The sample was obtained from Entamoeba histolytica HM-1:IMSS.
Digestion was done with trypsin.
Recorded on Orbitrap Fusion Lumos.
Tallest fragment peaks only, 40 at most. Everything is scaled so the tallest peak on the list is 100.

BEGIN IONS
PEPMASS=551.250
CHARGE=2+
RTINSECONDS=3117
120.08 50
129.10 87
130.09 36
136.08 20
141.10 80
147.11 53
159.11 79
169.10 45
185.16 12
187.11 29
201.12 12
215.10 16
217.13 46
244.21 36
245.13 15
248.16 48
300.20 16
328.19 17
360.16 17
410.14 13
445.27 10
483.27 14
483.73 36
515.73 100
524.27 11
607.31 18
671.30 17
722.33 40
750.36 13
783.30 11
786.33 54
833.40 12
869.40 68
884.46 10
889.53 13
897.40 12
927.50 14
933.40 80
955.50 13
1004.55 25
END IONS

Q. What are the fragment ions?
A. 147.11 (y1 +K); 248.16 (y2 +T); 524.27 (y4 +FE); 671.30 (y5 +M(+15.99)); 786.33 (y6 +D); 933.40 (y7 +F); 515.73 (y8 2+ +P); 169.10 (b2 +AP); 129.10 (y1-H2O); 130.09 (y1-NH3); 607.31 (y5-CH4SO); 722.33 (y6-CH4SO); 869.40 (y7-CH4SO); 483.73 (y8-CH4SO 2+); 141.10 (a2); 217.13 (PF-CO internal); 245.13 (PF internal); 360.16 (PFD internal); 410.14 (FDM(+15.99) internal); 783.30 (PFDM(+15.99)FE internal); 120.08 (immonium F)

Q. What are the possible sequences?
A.
1. APFDM(+15.99)FETK [0.99]

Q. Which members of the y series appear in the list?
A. y1, y2, y4, y5, y6, y7 and y8.

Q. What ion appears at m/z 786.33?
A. m/z 786.33 is labelled y6, which refers to the last 6 residues (DMFETK), charge 1+.

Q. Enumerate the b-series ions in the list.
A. b2.